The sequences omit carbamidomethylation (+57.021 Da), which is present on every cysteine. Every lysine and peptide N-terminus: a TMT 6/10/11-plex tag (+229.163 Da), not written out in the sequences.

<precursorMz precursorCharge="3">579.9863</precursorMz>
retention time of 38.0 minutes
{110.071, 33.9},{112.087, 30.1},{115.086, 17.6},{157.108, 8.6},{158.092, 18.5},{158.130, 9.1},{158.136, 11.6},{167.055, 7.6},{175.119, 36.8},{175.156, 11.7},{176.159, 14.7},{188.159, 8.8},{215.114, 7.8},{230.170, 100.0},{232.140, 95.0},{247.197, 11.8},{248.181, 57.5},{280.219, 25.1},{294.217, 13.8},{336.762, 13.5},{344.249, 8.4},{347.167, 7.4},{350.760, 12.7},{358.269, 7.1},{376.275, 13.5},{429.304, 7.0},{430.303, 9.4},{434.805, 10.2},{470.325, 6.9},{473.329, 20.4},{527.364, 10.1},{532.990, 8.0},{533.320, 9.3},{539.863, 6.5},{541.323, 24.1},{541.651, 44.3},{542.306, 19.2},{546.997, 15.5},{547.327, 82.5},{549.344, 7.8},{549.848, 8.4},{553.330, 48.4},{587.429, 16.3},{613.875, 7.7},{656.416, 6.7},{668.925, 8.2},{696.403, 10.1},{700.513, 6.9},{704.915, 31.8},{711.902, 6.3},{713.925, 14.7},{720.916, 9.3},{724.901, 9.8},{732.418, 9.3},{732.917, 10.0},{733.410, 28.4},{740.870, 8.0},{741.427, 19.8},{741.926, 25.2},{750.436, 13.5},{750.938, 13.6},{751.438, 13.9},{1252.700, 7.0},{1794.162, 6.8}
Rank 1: KLPAARS[Phospho]EDGR
Conf.: near certain, 99%
Error: +1.7 ppm | Bonds covered: 7 of 10 | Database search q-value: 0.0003 | Protein match: 1-phosphatidylinositol 4,5-bisphosphate phosphodiesterase delta-3 (PLCD3, Q8N3E9) | Residues: 483-493 | Organism: Homo sapiens | Residues whose order the peaks leave open: P3-A4, R6-E8
Peak annotations: y1 = 175.119; y2 = 232.140; y3 = 347.167; b1 = 587.429; b1^2 = 294.217; b2 = 700.513; b2^2 = 350.760; b4^2 = 434.805; b5^2 = 470.325; y1-18 = 157.108; y1-17 = 158.092; y2-17 = 215.114; b6-17^2 = 539.863; b9-98^2 = 704.915; precursor-98^3 = 547.327; imm. R-17 = 112.087; intact tag = 230.170

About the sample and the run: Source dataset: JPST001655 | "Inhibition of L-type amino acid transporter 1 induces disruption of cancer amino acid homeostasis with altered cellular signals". The biological source of the sample is Homo sapiens. Sample conditions: material: biliary tract cancer cells; strain: KKU-100; time: 30 min; extract: Fe(III)-IMAC phosphopeptide enrichment. The sample was digested using trypsin. Spectra were acquired on Q Exactive.